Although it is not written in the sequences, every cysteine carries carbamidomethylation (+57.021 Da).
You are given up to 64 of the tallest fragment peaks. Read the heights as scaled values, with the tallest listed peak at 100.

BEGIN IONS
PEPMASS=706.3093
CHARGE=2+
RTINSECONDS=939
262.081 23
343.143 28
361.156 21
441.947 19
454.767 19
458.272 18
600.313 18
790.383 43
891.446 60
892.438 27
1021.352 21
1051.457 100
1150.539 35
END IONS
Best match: CTVCTTACPVSR, probability 90%
PTMs: only the fixed ones
Formula: C54H94N18O20S3
Calculated mass: 1410.6054 Da
Precursor mass error: -1.0 ppm
Bond coverage: 5 of 11
Protein: Anaerobic glycerol-3-phosphate dehydrogenase subunit C (glpC, P0A997)
Protein positions: 12-23
Species: Escherichia coli
Observed mass: 1410.604 Da
Peaks accounted for:
262.081	b2
343.143	b3-H2O
361.156	b3
458.272	y4
790.383	y7
891.446	y8
1051.457	y9
1150.539	y10

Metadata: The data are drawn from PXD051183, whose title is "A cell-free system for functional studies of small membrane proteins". Sampled organism(s): Escherichia coli. Small bacterial membrane proteins (MgrB, SafA, AcrZ) were made in a cell-free transcription-translation system with lipid sponge droplets, and their function was tested. The FLAG-tagged proteins were used as bait in in vitro co-immunoprecipitations with detergent-solubilized E. coli membranes from the matching knockout strains, or with purified PhoQ, and the bound proteins were identified by shotgun proteomics. enzyme=trypsin. Spectrometer: Orbitrap Exploris 480.